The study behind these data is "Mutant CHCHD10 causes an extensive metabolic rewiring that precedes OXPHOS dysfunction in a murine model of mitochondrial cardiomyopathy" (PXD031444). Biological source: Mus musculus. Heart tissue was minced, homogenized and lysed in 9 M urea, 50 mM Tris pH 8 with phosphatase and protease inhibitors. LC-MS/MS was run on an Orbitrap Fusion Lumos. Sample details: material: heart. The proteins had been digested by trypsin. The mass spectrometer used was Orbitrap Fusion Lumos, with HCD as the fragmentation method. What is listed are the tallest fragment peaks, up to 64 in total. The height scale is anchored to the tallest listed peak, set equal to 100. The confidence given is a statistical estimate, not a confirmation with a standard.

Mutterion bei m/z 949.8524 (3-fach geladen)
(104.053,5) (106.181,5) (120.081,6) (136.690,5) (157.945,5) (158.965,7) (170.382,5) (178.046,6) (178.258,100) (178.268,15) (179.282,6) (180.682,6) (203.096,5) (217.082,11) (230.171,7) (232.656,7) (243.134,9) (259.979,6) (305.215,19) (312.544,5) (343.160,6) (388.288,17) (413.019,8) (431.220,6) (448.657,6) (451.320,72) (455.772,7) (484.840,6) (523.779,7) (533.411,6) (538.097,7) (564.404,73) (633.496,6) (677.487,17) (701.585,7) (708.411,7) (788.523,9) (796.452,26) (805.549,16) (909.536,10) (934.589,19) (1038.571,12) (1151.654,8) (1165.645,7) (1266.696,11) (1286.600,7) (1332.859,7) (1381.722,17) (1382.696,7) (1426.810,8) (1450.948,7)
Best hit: SEFK(tmtpro)LELDDVTSNMEQIIK(tmtpro) - high
Mods: a TMTpro tag on K4 and a TMTpro tag on K19 | Chemical formula: C113[13C]14H209N25[15N]4O41S | Residues whose order the peaks leave open: S1-E2, F3-K4, V10-M14
Peak labels: 104.053 = immonium M, 120.081 = immonium F, 217.082 = b2, 243.134 = int(LE), 305.215 = cleaved tag, 451.320 = y1, 564.404 = y2, 677.487 = y3, 788.523 = y4-17, 796.452 = b4, 805.549 = y4, 909.536 = b5, 934.589 = y5, 1038.571 = b6, 1151.654 = b7, 1266.696 = b8, 1381.722 = b9